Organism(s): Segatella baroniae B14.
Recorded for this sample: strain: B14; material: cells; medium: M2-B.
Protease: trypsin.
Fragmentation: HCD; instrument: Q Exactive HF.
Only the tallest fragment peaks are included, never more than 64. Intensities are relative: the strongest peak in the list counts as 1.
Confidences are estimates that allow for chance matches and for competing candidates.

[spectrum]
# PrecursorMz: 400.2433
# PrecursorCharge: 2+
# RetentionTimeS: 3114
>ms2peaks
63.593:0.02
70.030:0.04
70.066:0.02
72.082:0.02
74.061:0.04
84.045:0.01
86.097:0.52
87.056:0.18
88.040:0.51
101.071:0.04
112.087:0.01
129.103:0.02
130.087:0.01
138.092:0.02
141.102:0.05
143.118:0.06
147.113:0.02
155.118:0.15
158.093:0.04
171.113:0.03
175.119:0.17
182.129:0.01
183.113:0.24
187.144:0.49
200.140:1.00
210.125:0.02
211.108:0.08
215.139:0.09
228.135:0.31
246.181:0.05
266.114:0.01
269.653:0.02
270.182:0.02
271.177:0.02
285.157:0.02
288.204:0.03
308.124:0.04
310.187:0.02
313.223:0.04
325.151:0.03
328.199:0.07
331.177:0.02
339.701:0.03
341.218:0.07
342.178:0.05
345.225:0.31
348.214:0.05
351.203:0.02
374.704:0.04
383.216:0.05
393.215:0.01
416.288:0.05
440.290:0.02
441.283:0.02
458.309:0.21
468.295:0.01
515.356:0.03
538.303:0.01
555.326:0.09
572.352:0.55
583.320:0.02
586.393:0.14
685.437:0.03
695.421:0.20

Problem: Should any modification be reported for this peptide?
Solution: No reportable modification.

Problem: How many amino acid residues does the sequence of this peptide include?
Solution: A total of 7 residues.

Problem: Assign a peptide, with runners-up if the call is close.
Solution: NLNIGLR
Estimated probability: 0.99
Alternatives: none close

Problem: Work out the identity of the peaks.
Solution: 86.10 imm(L/I), 87.06 a1, 112.09 imm(R-NH3), 143.12 internal IG-CO, 158.09 y1-NH3, 171.11 internal IG, 175.12 y1, 200.14 a2, 210.13 b2-H2O, 211.11 b2-NH3, 228.14 b2, 271.18 y2-NH3, 285.16 internal NIG, 288.20 y2, 325.15 b3-NH3, 328.20 y3-NH3, 341.22 internal LNI, 342.18 b3, 345.23 y3, 441.28 y4-NH3, 458.31 y4, 555.33 y5-NH3, 572.35 y5, 685.44 y6

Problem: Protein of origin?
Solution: TonB-linked outer membrane receptor P92 (PBR_1253, D8DTK2), residues 510 to 516.